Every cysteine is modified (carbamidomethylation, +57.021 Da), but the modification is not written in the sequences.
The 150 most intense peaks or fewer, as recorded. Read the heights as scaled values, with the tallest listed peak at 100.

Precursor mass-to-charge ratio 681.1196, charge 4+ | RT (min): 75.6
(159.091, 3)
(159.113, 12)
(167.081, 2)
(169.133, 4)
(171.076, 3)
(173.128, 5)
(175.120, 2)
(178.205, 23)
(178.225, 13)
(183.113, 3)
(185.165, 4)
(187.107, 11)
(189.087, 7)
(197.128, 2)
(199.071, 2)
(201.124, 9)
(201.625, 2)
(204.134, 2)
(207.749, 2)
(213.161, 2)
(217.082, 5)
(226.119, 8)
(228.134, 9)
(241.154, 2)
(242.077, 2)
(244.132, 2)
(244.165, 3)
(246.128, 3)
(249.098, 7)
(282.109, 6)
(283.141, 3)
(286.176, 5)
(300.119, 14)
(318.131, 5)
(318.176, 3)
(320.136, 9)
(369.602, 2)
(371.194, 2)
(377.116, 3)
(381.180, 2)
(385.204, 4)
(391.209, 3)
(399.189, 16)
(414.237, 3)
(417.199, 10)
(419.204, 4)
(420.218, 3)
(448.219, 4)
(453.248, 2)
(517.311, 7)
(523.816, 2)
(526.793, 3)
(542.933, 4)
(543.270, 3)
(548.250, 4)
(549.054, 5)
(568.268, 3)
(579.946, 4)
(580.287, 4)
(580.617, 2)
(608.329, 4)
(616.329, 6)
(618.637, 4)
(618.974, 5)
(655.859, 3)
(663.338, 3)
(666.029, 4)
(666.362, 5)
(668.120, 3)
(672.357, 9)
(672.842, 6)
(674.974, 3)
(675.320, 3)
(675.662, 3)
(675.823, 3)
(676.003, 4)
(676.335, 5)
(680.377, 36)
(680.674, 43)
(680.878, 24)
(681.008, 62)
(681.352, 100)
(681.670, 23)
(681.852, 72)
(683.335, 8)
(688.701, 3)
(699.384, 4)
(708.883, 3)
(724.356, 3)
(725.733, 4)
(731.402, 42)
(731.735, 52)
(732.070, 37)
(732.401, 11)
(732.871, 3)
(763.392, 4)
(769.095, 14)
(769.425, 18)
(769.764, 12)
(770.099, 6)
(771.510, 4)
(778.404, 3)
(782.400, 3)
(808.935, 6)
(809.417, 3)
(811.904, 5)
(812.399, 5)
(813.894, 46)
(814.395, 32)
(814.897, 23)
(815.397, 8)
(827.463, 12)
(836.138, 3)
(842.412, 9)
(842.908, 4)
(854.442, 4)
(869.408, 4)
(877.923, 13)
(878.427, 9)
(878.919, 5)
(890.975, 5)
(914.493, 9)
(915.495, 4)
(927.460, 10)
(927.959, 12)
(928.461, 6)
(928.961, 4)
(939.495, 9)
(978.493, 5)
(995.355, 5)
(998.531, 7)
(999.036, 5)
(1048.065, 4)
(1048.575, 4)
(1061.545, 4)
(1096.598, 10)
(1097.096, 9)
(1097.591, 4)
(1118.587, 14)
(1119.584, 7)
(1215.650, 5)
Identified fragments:
mz,ion
189.087,a2
199.071,b2-H2O
217.082,b2
244.132,y2-H2O
300.119,b3-H2O
318.131,b3
385.204,y6²⁺
399.189,b4-H2O
417.199,b4
517.311,y4
526.793,y9²⁺
608.329,y10²⁺
666.029,y17³⁺
666.362,y17³⁺ isotope
699.384,y12-H2O²⁺
731.402,y19³⁺
731.735,y19³⁺ isotope
732.070,y19³⁺ 2nd isotope
732.401,y19³⁺ 3rd isotope
769.095,y20³⁺
769.425,y20³⁺ isotope
769.764,y20³⁺ 2nd isotope
770.099,y20³⁺ 3rd isotope
890.975,y15²⁺
939.495,y8
998.531,y17²⁺
999.036,y17²⁺ isotope
1048.065,y18²⁺
1048.575,y18²⁺ isotope
1096.598,y19²⁺
1097.096,y19²⁺ isotope
1097.591,y19²⁺ 2nd isotope
1215.650,y10
First choice: DTTVIPVSKEHVTVYLGLHDVRDK (secure, 99%)
Modifications: none; Mass error: -0.2 ppm; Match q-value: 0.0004; Neutral mass: 2720.449 Da; Order not shown by the fragments: D1-T2, S8-K9, E10-V14, G17-L18, H19-D20, V21-K24

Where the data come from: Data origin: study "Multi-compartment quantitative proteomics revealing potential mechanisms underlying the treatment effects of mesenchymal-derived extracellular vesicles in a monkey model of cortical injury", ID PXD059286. Organism: Macaca mulatta. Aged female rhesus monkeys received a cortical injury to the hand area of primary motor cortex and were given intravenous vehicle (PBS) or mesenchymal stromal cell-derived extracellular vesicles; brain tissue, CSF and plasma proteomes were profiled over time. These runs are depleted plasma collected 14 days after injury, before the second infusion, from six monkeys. Recorded for this sample: material: depleted plasma; health: cortical injury of primary motor cortex; time: 14 days after injury (before second infusion). The peptides result from digestion with trypsin. Measured on Orbitrap Fusion Lumos (HCD).